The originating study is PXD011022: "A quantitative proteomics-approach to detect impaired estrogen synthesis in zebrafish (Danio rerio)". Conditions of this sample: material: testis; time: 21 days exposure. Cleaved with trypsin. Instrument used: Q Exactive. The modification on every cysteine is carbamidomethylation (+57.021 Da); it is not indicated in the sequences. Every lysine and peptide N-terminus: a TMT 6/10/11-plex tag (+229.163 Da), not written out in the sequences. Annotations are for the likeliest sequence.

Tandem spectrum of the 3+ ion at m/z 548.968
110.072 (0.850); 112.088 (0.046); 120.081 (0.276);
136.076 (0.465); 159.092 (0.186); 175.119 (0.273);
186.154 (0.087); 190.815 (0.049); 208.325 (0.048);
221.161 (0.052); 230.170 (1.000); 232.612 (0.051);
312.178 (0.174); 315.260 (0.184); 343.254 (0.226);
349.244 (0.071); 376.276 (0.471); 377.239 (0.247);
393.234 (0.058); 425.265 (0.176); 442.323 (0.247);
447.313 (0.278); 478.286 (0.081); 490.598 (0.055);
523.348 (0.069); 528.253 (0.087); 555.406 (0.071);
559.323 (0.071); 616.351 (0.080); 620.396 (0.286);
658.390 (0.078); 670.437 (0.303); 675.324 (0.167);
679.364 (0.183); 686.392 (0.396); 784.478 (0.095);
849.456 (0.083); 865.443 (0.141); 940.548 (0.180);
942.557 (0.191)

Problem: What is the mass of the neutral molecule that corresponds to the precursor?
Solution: Mass (neutral) 1643.882 Da, computed as (m/z − 1.00728) × 3.

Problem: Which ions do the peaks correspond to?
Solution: y1 +R = 175.119, y2 +H = 312.178, y4 +SE = 528.253, y5 +F = 675.324, b1 +I = 343.254, b2 +V = 442.323, b3 +L = 555.406, b4 +D = 670.437, b5 +N = 784.478, a1 = 315.260, imm H = 110.072, imm R-NH3 = 112.088, imm F = 120.081, cleaved tag = 230.170

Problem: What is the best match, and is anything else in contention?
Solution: IVLDNSVFSEHR
Probability correct: 99%